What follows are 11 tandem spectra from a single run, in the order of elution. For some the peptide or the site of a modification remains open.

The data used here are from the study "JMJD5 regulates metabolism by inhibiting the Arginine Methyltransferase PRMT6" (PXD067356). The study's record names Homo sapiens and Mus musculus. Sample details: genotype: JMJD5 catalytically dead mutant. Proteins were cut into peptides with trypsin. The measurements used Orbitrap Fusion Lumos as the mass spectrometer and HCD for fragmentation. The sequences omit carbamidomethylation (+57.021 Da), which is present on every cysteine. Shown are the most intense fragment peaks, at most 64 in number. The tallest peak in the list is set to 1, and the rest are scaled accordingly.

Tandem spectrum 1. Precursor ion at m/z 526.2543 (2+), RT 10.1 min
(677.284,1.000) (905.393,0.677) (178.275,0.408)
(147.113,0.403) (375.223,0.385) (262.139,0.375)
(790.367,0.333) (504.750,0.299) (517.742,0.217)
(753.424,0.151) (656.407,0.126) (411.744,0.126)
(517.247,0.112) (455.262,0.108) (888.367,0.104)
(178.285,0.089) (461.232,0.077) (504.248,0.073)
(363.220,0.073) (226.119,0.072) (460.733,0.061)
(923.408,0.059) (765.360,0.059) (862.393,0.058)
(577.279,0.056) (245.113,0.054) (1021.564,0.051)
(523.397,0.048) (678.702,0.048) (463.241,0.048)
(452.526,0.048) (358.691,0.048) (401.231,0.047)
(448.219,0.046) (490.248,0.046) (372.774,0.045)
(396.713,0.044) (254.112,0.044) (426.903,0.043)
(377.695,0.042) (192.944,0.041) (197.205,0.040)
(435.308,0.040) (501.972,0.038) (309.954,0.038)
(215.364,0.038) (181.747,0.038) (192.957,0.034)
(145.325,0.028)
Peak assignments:
147.113,y(1) +K
262.139,y(2) +D
375.223,y(3) +L
490.248,y(4) +D
577.279,y(5) +S
765.360,y(7) +ST
461.232,y(8)(2+) +R
677.284,b(6)
790.367,b(7) +L
905.393,b(8) +D
245.113,y(2)-NH3
888.367,b(8)-NH3
517.247,p-H2O(2+)
517.742,p-NH3(2+)
Top candidate: [Carbamyl]-SRSTSDLDK (85%)
Explained intensity: 60%
Backbone bonds with an ion: 7 of 8
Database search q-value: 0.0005

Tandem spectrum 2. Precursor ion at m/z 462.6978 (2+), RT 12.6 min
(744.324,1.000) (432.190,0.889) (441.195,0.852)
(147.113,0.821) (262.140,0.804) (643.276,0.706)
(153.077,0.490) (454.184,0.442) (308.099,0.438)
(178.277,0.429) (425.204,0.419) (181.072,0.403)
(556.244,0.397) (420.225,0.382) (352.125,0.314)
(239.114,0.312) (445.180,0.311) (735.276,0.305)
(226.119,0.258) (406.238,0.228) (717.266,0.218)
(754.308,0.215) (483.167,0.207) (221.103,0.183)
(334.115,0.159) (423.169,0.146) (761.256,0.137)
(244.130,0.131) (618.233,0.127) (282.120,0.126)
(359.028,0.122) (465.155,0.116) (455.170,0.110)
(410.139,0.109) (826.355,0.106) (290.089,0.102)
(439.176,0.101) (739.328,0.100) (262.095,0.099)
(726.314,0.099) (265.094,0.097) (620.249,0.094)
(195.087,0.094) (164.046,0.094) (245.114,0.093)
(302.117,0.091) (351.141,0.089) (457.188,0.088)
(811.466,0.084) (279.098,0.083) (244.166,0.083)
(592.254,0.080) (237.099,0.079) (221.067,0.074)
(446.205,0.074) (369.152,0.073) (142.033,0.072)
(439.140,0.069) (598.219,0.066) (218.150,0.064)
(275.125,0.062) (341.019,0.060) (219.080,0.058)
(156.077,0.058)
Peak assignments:
147.113,y(1) +K
262.140,y(2) +D
425.204,y(3) +Y
556.244,y(4) +M
643.276,y(5) +S
744.324,y(6) +T
181.072,b(1) +[Carbamyl]-H
282.120,b(2) +T
369.152,b(3) +S
244.130,y(2)-H2O
245.114,y(2)-NH3
726.314,y(6)-H2O
351.141,b(3)-H2O
153.077,a(1)
454.184,p-NH3(2+)
219.080,SM internal
279.098,YD internal
410.139,MYD internal
Top candidate: [Carbamyl]-HTSMYDK (90%)
Explained intensity: 43%
Backbone bonds with an ion: 6 of 6
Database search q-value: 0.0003

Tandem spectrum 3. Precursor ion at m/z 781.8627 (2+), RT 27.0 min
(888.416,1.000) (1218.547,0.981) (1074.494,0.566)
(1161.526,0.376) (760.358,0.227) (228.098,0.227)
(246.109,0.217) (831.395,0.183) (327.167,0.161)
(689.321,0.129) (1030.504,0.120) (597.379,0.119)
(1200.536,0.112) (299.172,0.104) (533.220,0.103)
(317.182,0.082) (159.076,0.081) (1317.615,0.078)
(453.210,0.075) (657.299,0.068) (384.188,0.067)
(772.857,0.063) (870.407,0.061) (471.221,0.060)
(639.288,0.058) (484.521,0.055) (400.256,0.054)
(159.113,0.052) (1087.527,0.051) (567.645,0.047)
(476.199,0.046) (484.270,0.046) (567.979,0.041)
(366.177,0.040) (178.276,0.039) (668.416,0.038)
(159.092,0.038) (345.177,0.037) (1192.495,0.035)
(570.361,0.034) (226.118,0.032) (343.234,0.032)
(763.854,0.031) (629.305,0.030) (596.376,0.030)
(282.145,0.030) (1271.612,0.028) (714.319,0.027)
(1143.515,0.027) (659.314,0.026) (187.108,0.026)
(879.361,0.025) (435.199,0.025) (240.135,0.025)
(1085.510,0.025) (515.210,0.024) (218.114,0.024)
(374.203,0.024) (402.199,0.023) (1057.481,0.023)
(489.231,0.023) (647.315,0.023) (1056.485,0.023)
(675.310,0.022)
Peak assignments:
476.199,y(5)
533.220,y(6) +G
689.321,y(7) +R
760.358,y(8) +A
831.395,y(9) +A
888.416,y(10) +G
1074.494,y(11) +W
1161.526,y(12) +S
1218.547,y(13) +G
1317.615,y(14) +V
659.314,y(14)(2+)
159.076,b(2) +TG
246.109,b(3) +S
345.177,b(4) +V
402.199,b(5) +G
489.231,b(6) +S
675.310,b(7) +W
1030.504,b(11)
1087.527,b(12) +G
1271.612,b(14) +PS
515.210,y(6)-H2O
870.407,y(10)-H2O
1056.485,y(11)-H2O
1143.515,y(12)-H2O
1200.536,y(13)-H2O
228.098,b(3)-H2O
327.167,b(4)-H2O
384.188,b(5)-H2O
471.221,b(6)-H2O
657.299,b(7)-H2O
714.319,b(8)-H2O
218.114,a(3)
317.182,a(4)
374.203,a(5)
647.315,a(7)
772.857,p-H2O(2+)
159.113,SV-CO internal
187.108,SV internal
159.092,Imm-W
1057.481,y(11)-H2O iso1
Top candidate: TGSVGSWGAARGPSGTD (99%)
Explained intensity: 84%
Backbone bonds with an ion: 12 of 16
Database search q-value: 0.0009

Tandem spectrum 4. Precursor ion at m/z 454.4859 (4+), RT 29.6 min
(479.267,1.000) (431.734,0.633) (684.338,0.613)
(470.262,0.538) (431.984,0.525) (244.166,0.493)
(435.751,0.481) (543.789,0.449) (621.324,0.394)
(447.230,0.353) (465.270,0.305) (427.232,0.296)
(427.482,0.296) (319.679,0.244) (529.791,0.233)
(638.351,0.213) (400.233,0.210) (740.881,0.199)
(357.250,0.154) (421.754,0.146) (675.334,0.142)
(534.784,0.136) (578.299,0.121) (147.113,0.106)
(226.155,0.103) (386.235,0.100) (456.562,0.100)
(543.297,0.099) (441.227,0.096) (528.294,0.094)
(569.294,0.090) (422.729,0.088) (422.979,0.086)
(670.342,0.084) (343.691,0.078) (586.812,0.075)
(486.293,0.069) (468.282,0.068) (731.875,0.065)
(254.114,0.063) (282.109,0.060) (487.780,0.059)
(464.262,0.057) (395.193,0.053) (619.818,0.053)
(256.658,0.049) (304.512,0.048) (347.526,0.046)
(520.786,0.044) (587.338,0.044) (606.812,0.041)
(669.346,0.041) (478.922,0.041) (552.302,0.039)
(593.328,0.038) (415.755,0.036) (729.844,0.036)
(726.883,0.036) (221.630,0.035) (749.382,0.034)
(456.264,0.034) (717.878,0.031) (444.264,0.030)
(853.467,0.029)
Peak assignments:
147.113,y(1) +K
244.166,y(2) +P
357.250,y(3) +L
486.293,y(4) +E
587.338,y(5) +T
221.630,b(3)(2+) +ERR
343.691,b(5)(2+) +PF
400.233,b(6)(2+) +L
435.751,b(7)(2+) +A
470.262,b(8)(2+) +S[Dehydrated]
534.784,b(9)(2+) +E
729.844,b(12)(2+) +CTE
226.155,y(2)-H2O
468.282,y(4)-H2O
669.346,b(5)-NH3
853.467,b(7)-NH3
Top candidate: ERRPFLAS[Dehydrated]ECTELPK (55%); else ERRPFLASE[Dehydrated]CTELPK (30%)
The peaks do not settle the modification site.

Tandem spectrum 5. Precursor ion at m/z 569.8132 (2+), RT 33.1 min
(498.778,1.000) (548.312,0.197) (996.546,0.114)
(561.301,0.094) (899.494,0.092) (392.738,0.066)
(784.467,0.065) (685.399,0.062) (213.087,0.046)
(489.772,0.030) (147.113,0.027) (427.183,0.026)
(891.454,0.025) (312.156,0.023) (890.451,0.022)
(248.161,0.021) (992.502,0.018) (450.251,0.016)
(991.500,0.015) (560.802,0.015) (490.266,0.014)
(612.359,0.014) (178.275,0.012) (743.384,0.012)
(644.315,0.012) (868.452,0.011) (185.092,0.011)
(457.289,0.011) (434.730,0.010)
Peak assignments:
147.113,y(1) +K
457.289,y(4) +RGP
685.399,y(6) +DI
784.467,y(7) +V
392.738,y(7)(2+)
899.494,y(8) +D
450.251,y(8)(2+)
996.546,y(9) +P
498.778,y(9)(2+)
489.772,y(9)-H2O(2+)
490.266,y(9)-NH3(2+)
561.301,p-NH3(2+)
185.092,PD-CO internal
213.087,PD internal
312.156,PDV internal
427.183,PDVD internal
Top candidate: [Carbamyl]-VPDVDIRGPK (85%)
Explained intensity: 82%
Backbone bonds with an ion: 6 of 9
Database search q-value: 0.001

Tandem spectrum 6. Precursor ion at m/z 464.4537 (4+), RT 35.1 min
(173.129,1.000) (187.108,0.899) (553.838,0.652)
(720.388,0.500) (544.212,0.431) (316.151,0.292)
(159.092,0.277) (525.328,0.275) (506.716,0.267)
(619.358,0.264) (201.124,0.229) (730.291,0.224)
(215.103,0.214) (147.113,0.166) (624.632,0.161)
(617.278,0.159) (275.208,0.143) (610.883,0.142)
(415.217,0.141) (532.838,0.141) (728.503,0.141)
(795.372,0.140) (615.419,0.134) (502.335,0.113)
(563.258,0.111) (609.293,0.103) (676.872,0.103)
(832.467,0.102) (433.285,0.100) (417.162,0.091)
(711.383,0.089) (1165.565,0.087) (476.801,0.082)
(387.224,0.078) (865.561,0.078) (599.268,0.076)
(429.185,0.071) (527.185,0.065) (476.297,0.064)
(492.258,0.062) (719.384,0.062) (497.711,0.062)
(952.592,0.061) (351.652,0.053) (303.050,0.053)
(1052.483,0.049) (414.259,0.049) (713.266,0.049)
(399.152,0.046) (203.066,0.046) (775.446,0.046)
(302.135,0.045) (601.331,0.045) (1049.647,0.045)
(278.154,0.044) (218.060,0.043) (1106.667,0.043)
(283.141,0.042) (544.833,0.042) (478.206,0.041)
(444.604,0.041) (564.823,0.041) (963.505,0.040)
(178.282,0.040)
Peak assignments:
147.113,y(1) +K
278.154,y(2) +M
415.217,y(3) +H
609.293,y(5) +GH
795.372,y(6) +W
478.206,y(7)(2+) +C
506.716,y(8)(2+) +G
563.258,y(9)(2+) +L
429.185,b(3) +[Carbamyl]-RND
544.212,b(4) +D
730.291,b(5) +W
527.185,b(4)-NH3
713.266,b(5)-NH3
159.092,Imm-W
Top candidate: [Carbamyl]-RNDDWLGCWGHHMK (85%)
Explained intensity: 22%
Backbone bonds with an ion: 10 of 13
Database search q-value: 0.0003

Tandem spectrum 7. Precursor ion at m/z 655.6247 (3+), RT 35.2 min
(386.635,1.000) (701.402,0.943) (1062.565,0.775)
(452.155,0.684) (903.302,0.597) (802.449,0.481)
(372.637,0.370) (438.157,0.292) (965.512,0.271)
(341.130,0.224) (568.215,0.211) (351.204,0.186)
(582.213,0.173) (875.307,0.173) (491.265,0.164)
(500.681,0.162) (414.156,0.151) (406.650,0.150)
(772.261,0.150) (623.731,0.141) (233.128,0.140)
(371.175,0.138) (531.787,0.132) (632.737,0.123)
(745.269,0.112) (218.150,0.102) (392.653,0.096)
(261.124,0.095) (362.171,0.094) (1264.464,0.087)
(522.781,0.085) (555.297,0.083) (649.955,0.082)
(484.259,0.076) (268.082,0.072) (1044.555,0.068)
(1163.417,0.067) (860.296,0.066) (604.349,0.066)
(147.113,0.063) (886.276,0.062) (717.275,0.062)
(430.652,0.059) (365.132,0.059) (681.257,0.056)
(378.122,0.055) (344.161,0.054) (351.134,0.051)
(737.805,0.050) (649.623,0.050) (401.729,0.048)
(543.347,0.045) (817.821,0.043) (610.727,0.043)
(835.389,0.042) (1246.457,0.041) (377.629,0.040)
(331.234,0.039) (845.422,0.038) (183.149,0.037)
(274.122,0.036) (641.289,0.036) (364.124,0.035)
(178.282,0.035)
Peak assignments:
147.113,y(1) +K
218.150,y(2) +A
331.234,y(3) +I
491.265,y(4) +C
604.349,y(5) +I
701.402,y(6) +P
351.204,y(6)(2+)
802.449,y(7) +T
401.729,y(7)(2+)
965.512,y(8) +Y
1062.565,y(9) +P
531.787,y(9)(2+)
835.389,y(13)(2+)
772.261,b(5)
386.635,b(5)(2+)
903.302,b(6) +M
452.155,b(6)(2+)
500.681,b(7)(2+) +P
1163.417,b(8) +Y
582.213,b(8)(2+)
1264.464,b(9) +T
632.737,b(9)(2+)
681.257,b(10)(2+) +P
737.805,b(11)(2+) +I
817.821,b(12)(2+) +C
1044.555,y(9)-H2O
522.781,y(9)-H2O(2+)
377.629,b(5)-H2O(2+)
378.122,b(5)-NH3(2+)
886.276,b(6)-NH3
1246.457,b(9)-H2O
623.731,b(9)-H2O(2+)
875.307,a(6)
649.623,p-H2O(3+)
649.955,p-NH3(3+)
233.128,PY-CO internal
261.124,PY internal
274.122,IC internal
344.161,PYT-H2O internal
362.171,PYT internal
371.175,PIC internal
484.259,PICI internal
555.297,PICIA internal
Top candidate: [Carbamyl]-DHRCCMPYTPICIAK (65%)

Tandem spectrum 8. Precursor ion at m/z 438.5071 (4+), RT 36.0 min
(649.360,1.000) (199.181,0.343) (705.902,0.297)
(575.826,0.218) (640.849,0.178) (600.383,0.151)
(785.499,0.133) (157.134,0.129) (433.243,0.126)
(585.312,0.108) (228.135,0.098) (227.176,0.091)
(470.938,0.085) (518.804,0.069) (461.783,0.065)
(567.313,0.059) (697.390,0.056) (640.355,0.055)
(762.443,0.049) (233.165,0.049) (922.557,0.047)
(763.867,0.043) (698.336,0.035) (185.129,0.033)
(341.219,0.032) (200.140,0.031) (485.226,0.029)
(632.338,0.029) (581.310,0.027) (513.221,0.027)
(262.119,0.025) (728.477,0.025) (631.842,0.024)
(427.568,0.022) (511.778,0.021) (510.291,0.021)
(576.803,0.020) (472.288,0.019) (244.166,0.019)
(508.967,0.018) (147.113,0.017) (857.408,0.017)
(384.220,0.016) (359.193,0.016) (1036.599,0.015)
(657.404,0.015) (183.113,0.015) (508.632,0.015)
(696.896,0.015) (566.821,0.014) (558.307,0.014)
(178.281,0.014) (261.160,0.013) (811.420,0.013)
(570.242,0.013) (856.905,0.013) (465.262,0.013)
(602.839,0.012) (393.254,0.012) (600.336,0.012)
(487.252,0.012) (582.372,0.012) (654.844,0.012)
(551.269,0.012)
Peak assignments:
147.113,y(1) +K
600.383,y(5)
728.477,y(6) +K
785.499,y(7) +G
393.254,y(7)(2+)
922.557,y(8) +H
461.783,y(8)(2+)
1036.599,y(9) +N
518.804,y(9)(2+)
575.826,y(10)(2+) +N
384.220,y(10)(3+)
649.360,y(11)(2+) +F
433.243,y(11)(3+)
705.902,y(12)(2+) +I
470.938,y(12)(3+)
762.443,y(13)(2+) +L
508.632,y(13)(3+)
228.135,b(2) +[Carbamyl]-AI
341.219,b(3) +L
582.372,y(5)-H2O
510.291,y(9)-NH3(2+)
566.821,y(10)-H2O(2+)
640.355,y(11)-H2O(2+)
640.849,y(11)-NH3(2+)
696.896,y(12)-H2O(2+)
567.313,b(10)-H2O(2+)
200.140,a(2)
199.181,IL-CO internal
227.176,IL internal
233.165,IF-CO internal
261.160,IF internal
262.119,FN internal
513.221,FNNH internal
508.967,y(13)(3+) iso1
Top candidate: [Carbamyl]-AILIFNNHGKPRLSK (80%)

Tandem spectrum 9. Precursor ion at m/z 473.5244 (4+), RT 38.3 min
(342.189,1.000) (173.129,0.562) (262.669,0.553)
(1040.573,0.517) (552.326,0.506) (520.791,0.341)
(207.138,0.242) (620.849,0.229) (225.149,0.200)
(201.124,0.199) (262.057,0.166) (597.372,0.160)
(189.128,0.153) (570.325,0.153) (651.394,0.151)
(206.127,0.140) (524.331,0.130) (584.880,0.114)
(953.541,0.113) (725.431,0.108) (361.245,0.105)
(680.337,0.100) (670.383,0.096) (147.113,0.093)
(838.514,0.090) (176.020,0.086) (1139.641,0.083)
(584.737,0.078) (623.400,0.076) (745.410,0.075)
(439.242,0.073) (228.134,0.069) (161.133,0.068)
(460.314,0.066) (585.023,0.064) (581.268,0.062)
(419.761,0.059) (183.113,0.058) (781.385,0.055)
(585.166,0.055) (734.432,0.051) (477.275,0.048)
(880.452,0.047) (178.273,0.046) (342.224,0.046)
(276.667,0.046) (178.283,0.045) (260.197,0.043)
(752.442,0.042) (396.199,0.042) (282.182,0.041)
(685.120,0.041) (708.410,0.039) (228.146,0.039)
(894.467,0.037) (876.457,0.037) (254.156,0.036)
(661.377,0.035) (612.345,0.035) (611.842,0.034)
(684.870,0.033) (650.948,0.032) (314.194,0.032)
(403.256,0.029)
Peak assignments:
147.113,y(1) +K
260.197,y(2) +L
361.245,y(3) +T
460.314,y(4) +V
597.372,y(5) +H
725.431,y(6) +Q
838.514,y(7) +L
419.761,y(7)(2+)
953.541,y(8) +D
477.275,y(8)(2+)
1040.573,y(9) +S
520.791,y(9)(2+)
1139.641,y(10) +V
570.325,y(10)(2+)
620.849,y(11)(2+) +T
670.383,y(12)(2+) +V
228.146,b(2) +AR
342.189,b(3) +N
439.242,b(4) +P
552.326,b(5) +L
276.667,b(5)(2+)
651.394,b(6) +V
752.442,b(7) +T
708.410,y(6)-NH3
611.842,y(11)-H2O(2+)
661.377,y(12)-H2O(2+)
734.432,b(7)-H2O
314.194,a(3)
524.331,a(5)
623.400,a(6)
173.129,VT-CO internal
183.113,VT-H2O internal
201.124,VT internal
612.345,y(11)-H2O(2+) iso1
Top candidate: ARNPLVTVSDLQHVTLK (99%)
Explained intensity: 66%
Backbone bonds with an ion: 15 of 16
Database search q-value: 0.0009

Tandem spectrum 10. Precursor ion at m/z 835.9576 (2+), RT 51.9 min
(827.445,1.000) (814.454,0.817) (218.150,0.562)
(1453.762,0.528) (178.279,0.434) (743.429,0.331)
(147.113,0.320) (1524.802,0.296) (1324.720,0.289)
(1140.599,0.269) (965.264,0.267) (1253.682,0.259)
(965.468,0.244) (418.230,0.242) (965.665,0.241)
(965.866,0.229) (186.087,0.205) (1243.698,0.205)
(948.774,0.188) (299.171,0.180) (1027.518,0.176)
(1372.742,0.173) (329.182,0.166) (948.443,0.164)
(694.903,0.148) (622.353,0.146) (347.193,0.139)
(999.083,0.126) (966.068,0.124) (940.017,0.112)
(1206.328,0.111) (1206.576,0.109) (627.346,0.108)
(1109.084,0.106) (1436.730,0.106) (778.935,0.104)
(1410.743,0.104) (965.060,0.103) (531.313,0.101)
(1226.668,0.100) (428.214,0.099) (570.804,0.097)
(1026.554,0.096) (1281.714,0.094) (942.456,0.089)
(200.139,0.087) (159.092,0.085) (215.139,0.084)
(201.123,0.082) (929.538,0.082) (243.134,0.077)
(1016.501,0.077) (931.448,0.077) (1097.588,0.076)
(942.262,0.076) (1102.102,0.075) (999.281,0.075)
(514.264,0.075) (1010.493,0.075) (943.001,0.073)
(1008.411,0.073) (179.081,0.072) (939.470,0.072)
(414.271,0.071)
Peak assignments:
147.113,y(1) +K
218.150,y(2) +A
347.193,y(3) +E
418.230,y(4) +A
531.313,y(5) +L
929.538,y(8) +REL
1243.698,y(11) +SQV
622.353,y(11)(2+)
1372.742,y(12) +E
778.935,y(14)(2+) +AL
186.087,b(2) +[Carbamyl]-AA
299.171,b(3) +L
428.214,b(4) +E
1027.518,b(9)
514.264,b(9)(2+)
1140.599,b(10) +L
570.804,b(10)(2+)
1253.682,b(11) +L
627.346,b(11)(2+)
1324.720,b(12) +A
1453.762,b(13) +E
1524.802,b(14) +A
200.139,y(2)-H2O
201.123,y(2)-NH3
329.182,y(3)-H2O
1226.668,y(11)-NH3
1010.493,b(9)-NH3
1436.730,b(13)-NH3
827.445,p-NH3(2+)
215.139,LE-CO internal
243.134,LE internal
Top candidate: [Carbamyl]-AALESQVRELLAEAK (85%)
Explained intensity: 56%
Backbone bonds with an ion: 11 of 14
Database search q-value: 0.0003

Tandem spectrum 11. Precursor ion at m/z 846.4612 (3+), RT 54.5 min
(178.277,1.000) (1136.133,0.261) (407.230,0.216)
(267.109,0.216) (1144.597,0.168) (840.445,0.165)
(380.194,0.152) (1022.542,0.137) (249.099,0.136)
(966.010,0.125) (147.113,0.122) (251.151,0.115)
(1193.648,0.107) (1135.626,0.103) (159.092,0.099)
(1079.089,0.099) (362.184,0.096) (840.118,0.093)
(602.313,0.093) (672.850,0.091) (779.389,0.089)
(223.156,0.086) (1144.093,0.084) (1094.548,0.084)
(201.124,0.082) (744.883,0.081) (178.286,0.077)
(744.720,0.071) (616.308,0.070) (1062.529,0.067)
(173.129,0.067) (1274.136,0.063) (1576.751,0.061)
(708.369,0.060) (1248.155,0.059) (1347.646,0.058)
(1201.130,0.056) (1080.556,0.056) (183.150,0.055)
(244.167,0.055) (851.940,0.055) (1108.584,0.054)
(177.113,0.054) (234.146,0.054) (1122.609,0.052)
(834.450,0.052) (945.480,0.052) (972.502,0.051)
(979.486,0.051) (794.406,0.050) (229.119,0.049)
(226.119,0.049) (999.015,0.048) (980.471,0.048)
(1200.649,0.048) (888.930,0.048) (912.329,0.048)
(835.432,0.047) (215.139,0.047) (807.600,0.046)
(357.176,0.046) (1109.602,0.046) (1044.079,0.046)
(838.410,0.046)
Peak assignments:
147.113,y(1) +K
407.230,y(3) +PY
851.940,y(14)(2+)
966.010,y(16)(2+) +DL
1022.542,y(17)(2+) +L
1079.089,y(18)(2+) +L
1135.626,y(19)(2+) +L
267.109,b(2) +EH
380.194,b(3) +L
249.099,b(2)-H2O
362.184,b(3)-H2O
840.118,p-H2O(3+)
840.445,p-NH3(3+)
1136.133,y(19)(2+) iso1
Top candidate: EHLLLDLGLEAEYRIQVHPYK isolated at M+1 (90%)
Explained intensity: 32%
Backbone bonds with an ion: 7 of 20
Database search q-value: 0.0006